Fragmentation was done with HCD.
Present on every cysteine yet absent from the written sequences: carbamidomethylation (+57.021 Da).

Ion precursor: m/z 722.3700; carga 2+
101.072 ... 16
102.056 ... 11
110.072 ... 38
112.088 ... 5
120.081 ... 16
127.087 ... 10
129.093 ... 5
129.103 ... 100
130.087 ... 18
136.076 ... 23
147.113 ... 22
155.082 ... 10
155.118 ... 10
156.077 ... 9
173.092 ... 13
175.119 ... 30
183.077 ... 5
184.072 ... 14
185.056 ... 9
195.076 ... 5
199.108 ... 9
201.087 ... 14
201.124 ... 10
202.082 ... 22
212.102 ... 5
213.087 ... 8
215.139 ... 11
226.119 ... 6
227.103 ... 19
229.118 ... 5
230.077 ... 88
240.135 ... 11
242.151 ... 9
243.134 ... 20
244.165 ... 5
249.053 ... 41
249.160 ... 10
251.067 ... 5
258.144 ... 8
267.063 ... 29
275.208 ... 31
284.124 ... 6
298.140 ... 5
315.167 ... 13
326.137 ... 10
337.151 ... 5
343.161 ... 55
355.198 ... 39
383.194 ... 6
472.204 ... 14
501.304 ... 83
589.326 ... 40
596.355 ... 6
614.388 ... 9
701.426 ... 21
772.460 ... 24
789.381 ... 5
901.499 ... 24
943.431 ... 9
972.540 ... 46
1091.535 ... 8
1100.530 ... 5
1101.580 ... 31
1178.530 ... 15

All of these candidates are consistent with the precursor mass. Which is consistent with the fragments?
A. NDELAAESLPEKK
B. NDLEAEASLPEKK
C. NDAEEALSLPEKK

B, peptide NDLEAEASLPEKK. b and y ions matched: 10 for A, 13 for B and 7 for C.

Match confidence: 99%
Identified fragments: 147.113 y1; 275.208 y2; 501.304 y4; 614.388 y5; 701.426 y6; 772.460 y7; 901.499 y8; 972.540 y9; 1101.580 y10; 230.077 b2; 343.161 b3; 472.204 b4; 943.431 b9; 129.103 y1-H2O; 130.087 y1-NH3; 326.137 b3-NH3; 202.082 a2; 315.167 a3; 173.092 int EA-CO; 183.077 int EA-H2O; 199.108 int PE-CO; 201.087 int EA; 201.124 int SL; 215.139 int LE-CO; 227.103 int PE; 229.118 int DL; 240.135 int EK-H2O; 243.134 int LE; 258.144 int EK; 355.198 int PEK; 102.056 immonium E